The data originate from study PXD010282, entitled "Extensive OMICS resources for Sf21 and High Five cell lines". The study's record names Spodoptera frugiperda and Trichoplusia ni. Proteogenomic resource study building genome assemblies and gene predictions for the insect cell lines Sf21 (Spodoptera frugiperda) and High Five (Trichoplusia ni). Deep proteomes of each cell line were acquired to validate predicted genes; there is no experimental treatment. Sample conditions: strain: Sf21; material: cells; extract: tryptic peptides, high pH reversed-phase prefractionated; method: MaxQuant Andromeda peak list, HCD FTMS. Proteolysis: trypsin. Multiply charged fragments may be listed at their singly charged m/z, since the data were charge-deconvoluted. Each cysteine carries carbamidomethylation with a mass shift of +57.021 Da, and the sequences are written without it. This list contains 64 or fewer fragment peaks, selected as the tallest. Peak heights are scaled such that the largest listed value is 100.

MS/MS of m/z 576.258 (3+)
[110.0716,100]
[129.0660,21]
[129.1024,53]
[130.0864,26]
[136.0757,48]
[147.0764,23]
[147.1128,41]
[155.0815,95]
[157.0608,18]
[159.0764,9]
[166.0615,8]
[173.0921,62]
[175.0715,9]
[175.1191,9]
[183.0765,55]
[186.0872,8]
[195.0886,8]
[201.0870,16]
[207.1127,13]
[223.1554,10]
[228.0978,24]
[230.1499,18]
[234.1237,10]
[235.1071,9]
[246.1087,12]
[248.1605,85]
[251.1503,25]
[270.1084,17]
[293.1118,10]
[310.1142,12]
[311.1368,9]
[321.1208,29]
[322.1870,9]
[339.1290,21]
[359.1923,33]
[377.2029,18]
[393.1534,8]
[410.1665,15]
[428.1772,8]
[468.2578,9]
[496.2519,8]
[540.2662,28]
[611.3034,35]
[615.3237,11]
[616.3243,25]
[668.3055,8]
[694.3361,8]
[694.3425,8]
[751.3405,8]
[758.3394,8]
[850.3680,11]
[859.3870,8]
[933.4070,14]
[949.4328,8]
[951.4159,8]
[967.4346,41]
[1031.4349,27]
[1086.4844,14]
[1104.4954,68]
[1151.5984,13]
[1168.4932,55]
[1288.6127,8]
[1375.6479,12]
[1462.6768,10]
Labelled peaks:
  147.1128 y1+
  248.1605 y2+
  377.2029 y3+
  540.2662 y4+
  611.3034 y5+
  758.3394 y6+
  859.3870 y7+
  1031.4349 y9+
  1168.4932 y10+
  201.0870 b2+
  129.1024 y1-H2O+
  130.0864 y1-NH3+
  230.1499 y2-H2O+
  359.1923 y3-H2O+
  694.3425 y6-CH4SO+
  967.4346 y9-CH4SO+
  1104.4954 y10-CH4SO+
  1288.6127 y12-CH4SO+
  1375.6479 y13-CH4SO+
  1462.6768 y14-CH4SO+
  183.0765 b2-H2O+
  270.1084 b3-H2O+
  428.1772 b5-H2O+
  850.3680 b9-H2O+
  951.4159 b10-H2O+
  173.0921 a2+
  147.0764 internal SS-CO
  157.0608 internal SS-H2O
  159.0764 internal AS
  175.0715 internal SS
  195.0886 internal HG
  207.1127 internal AY-CO
  223.1554 internal LH-CO
  228.0978 internal ASS-H2O
  235.1071 internal AY
  246.1087 internal ASS
  251.1503 internal LH
  293.1118 internal YE
  310.1142 internal HGD
  322.1870 internal ALH
  110.0716 Imm-H
  136.0757 Imm-Y
Best candidate: EASSALHGDTM[+15.9949]AYETK
Certainty: confident, 99%
PTMs: oxidation on M11
Molecular formula: C71H111N19O29S
Explained intensity: 75%
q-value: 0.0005
Observed mass: 1725.752 Da
Order not shown by the fragments: E1-A2, S3-L6, G8-D9